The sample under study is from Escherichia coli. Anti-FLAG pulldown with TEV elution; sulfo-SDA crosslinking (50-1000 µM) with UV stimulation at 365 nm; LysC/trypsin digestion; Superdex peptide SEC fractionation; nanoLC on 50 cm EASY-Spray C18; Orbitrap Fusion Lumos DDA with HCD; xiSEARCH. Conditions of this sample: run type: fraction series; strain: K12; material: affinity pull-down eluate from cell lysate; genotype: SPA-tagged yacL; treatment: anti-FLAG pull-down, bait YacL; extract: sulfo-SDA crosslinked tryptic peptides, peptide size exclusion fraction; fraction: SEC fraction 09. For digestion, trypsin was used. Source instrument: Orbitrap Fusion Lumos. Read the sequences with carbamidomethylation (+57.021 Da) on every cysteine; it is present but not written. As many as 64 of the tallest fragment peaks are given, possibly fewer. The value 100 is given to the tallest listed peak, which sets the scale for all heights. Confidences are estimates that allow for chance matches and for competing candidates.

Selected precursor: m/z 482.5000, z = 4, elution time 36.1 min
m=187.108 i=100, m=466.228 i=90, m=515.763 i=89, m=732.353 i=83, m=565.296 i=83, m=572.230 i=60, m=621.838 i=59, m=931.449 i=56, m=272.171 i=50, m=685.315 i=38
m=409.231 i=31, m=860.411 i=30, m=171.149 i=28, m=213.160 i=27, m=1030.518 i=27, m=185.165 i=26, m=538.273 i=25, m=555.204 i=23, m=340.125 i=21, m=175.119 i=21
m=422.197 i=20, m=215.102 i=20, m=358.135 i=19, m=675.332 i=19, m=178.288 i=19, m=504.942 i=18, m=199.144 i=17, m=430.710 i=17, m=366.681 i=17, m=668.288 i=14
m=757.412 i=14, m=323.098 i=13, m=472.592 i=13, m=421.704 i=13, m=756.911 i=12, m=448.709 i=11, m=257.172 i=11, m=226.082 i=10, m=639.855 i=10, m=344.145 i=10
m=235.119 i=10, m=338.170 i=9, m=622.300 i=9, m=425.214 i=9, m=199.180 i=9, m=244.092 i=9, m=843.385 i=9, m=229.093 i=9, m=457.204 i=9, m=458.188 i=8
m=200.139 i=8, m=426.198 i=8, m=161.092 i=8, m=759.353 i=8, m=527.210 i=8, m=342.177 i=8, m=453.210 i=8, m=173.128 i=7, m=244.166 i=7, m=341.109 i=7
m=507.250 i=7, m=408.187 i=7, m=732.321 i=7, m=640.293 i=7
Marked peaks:
187.11  a2
466.23  y8^2
515.76  y9^2
732.35  y6
565.30  y10^2
572.23  b5
621.84  y11^2
931.45  y8
272.17  y2
685.32  b6
409.23  y3
860.41  y7
171.15  internal VV-28
213.16  internal LV
1030.52  y9
185.17  internal LV-28
538.27  y4
555.20  b5-17
340.13  internal ENN-18
175.12  y1
422.20  y7-17^2
215.10  b2
358.14  internal ENN
675.33  y5
199.14  internal VV
430.71  y7^2
366.68  y6^2
668.29  b6-17
421.70  y7-18^2
226.08  internal EN-18
344.15  b3
235.12  internal HP
338.17  y5^2
244.09  internal EN
843.39  y7-17
229.09  internal NN
457.20  internal VENN
458.19  b4
342.18  internal NNI
507.25  y9-17^2
Proposed sequence: DVENNILVVAQGHEHPR - confident, 99%
Modifications: none
Mass error: +0.1 ppm
Bonds covered: 15 of 16
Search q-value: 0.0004
Organism: Escherichia coli
Observed mass: 1925.971 Da